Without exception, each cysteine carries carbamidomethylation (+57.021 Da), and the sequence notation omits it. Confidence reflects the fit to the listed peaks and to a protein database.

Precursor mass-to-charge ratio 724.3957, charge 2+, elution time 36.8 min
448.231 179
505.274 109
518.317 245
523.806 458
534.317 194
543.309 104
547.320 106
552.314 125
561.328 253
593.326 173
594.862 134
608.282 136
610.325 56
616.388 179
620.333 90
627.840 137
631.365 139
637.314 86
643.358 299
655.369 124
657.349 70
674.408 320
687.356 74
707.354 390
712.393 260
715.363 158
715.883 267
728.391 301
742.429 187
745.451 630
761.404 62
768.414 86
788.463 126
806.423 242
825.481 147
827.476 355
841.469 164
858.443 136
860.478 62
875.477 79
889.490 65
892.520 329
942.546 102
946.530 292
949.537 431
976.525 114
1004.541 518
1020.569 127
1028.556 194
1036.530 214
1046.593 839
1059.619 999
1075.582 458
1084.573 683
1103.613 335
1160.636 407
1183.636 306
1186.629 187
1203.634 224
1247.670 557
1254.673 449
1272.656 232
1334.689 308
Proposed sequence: LSSGGPGFALLETAK
Confidence: firm, 99%
Next best: none in contention
Modified residues: none
Molecular formula: C65H106N16O21
Precursor error: +3.5 ppm
Intensity explained: 34%
Measured neutral mass: 1446.777 Da
Specificity: one end was not made by the enzyme
Order not shown by the fragments: L11-K15
Fragment assignments:
523.806,y10²⁺
543.309,y5-H2O
552.314,y11²⁺
561.328,y5
674.408,y6
715.883,parent-NH3²⁺
745.451,y7
875.477,y8-NH3
892.520,y8
949.537,y9
1046.593,y10
1103.613,y11
1160.636,y12
1247.670,y13
1334.689,y14

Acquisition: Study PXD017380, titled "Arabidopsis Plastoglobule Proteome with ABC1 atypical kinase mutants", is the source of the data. The sample derives from Arabidopsis thaliana. Conditions of this sample: strain: Col-0; time: 2.5 weeks growth; medium: soil, 16 hour photoperiod. The proteins were cleaved with trypsin. Measurements were performed with Q Exactive as the instrument.